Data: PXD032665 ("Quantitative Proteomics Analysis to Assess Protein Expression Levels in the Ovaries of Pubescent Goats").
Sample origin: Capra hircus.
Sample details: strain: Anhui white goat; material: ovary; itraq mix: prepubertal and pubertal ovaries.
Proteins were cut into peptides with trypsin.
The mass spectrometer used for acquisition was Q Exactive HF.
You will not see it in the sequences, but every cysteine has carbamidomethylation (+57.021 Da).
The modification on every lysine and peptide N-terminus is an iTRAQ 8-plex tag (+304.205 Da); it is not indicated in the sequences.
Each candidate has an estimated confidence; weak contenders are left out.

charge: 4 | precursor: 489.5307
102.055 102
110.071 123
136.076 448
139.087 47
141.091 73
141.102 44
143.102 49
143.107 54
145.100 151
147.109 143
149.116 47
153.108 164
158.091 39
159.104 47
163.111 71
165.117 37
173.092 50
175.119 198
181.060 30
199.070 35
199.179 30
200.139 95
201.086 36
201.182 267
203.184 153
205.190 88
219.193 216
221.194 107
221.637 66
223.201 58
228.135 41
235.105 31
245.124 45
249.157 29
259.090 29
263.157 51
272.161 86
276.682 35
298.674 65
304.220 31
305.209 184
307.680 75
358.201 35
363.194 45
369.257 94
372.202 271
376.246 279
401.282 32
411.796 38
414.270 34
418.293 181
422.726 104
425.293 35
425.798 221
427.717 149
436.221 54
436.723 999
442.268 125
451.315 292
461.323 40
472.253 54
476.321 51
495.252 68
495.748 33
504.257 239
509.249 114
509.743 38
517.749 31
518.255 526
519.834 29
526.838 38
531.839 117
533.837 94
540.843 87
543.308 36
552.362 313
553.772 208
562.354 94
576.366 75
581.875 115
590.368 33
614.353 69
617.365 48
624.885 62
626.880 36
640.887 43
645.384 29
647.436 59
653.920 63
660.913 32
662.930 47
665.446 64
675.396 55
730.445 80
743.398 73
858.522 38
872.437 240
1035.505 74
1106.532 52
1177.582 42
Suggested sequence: HTAEEYAALLTK
Estimated confidence: confident, 99%
Not ruled out: none in contention
Mods: only the fixed ones
Theoretical neutral mass: 1954.0985 Da
Matched intensity: 50%
Backbone bonds with an ion: 11 of 11
Source protein: NmrA-like family domain-containing protein 1 (NMRAL1, A0A8C2RGH6)
Taxon: Capra hircus
Neutral mass: 1954.094 Da
Order not fixed by the main ion series: none
Identified fragments:
* 436.723 = b5++
* 518.255 = b6++
* 136.076 = immonium Y
* 552.362 = y2
* 451.315 = y1
* 372.202 = b4++
* 872.437 = b5
* 553.772 = b7++
* 305.209 = whole tag
* 427.717 = b5-H2O++
* 442.268 = b1
* 110.071 = immonium H
* 509.249 = b6-H2O++
* 102.055 = immonium E
* 272.161 = b2++
* 307.680 = b3++
* 1035.505 = b6
* 743.398 = b4
* 614.353 = b3
* 221.637 = b1++
* 298.674 = b3-H2O++
* 665.446 = y3
* 647.436 = y3-H2O
* 1106.532 = b7
* 263.157 = b2-H2O++
* 173.092 = int(TA)
* 363.194 = b4-H2O++
* 1177.582 = b8
* 543.308 = b2
* 201.086 = int(AE)
* 276.682 = y2++
* 425.293 = y5++
* 414.270 = a1
* 235.105 = int(YA)
* 259.090 = int(EE)